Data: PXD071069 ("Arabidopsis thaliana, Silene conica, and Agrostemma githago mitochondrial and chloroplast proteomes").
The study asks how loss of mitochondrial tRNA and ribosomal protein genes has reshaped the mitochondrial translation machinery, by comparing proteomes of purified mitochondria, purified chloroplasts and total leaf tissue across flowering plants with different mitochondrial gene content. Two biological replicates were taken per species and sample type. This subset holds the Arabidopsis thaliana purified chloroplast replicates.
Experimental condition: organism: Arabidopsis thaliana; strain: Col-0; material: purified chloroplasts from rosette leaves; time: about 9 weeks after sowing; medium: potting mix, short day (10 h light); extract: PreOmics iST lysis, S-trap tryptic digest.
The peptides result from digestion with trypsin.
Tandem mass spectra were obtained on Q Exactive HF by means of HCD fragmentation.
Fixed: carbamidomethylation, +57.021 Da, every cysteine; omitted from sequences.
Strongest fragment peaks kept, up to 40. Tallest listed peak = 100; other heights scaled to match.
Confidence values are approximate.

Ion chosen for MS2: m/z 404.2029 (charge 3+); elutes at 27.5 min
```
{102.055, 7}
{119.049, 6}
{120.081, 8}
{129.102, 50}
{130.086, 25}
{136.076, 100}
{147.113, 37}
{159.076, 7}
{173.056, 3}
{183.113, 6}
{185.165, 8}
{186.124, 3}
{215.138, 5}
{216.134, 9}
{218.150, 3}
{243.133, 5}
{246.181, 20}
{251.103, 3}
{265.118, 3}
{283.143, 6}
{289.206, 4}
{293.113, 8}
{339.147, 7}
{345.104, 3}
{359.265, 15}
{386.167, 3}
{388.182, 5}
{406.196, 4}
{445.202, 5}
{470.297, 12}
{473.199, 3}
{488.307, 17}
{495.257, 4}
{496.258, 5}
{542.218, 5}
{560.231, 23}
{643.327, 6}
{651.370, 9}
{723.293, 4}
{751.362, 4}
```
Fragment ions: 147.113 y1 +K; 246.181 y2 +V; 359.265 y3 +L; 488.307 y4 +E; 651.370 y5 +Y; 216.134 b2 +SK; 388.182 b4 +GD; 445.202 b5 +G; 560.231 b6 +D; 723.293 b7 +Y; 129.102 y1-H2O; 130.086 y1-NH3; 470.297 y4-H2O; 542.218 b6-H2O; 173.056 internal GD; 186.124 internal KG; 215.138 internal EL-CO; 243.133 internal EL; 265.118 internal YE-CO; 293.113 internal YE; 345.104 internal GDGD; 406.196 internal YEL; 102.055 imm. E; 136.076 imm. Y
Proposed peptides:
1) SKGDGDYELVK | 99%
Modifications: none; Formula: C52H83N13O20; Error: -0.7 ppm; Explained intensity: 82%; Cleavages seen: 8 of 10; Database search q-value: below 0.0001; Residues the ladder does not order: S1-K2, G3-D4